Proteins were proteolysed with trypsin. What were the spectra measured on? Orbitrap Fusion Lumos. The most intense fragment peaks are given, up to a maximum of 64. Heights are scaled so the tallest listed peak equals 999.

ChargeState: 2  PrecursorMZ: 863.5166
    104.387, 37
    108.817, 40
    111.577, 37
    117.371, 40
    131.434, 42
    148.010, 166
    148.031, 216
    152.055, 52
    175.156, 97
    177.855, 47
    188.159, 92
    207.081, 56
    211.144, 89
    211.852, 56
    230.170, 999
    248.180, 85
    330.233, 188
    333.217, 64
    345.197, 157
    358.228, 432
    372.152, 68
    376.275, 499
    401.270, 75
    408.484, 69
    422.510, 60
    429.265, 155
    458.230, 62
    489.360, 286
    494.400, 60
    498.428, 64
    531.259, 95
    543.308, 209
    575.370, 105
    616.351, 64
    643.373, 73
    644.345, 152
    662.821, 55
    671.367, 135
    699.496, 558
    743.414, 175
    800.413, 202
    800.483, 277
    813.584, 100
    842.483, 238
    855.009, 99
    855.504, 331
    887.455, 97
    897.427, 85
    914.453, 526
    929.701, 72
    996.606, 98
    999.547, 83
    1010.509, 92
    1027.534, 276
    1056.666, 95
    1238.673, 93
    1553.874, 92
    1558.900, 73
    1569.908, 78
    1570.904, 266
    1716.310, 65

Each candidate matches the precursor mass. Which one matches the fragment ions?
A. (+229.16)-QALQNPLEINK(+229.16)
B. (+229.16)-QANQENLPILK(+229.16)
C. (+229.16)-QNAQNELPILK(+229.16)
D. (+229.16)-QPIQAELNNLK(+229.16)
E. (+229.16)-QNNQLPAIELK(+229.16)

B, i.e. (+229.16)-QANQENLPILK(+229.16). Match counts for b and y ions: 3 for A, 10 for B, 8 for C, 3 for D and 3 for E.

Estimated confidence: 99%
Annotated peaks: 211.144 -> internal LP, 230.170 -> tag ion, 330.233 -> a1, 358.228 -> b1, 372.152 -> internal NQE, 376.275 -> y1, 401.270 -> a2, 429.265 -> b2, 489.360 -> y2, 543.308 -> b3, 643.373 -> a4, 671.367 -> b4, 699.496 -> y4, 800.413 -> b5, 855.009 -> prec-17^2+, 897.427 -> b6-17, 914.453 -> b6, 999.547 -> a7, 1010.509 -> b7-17, 1027.534 -> b7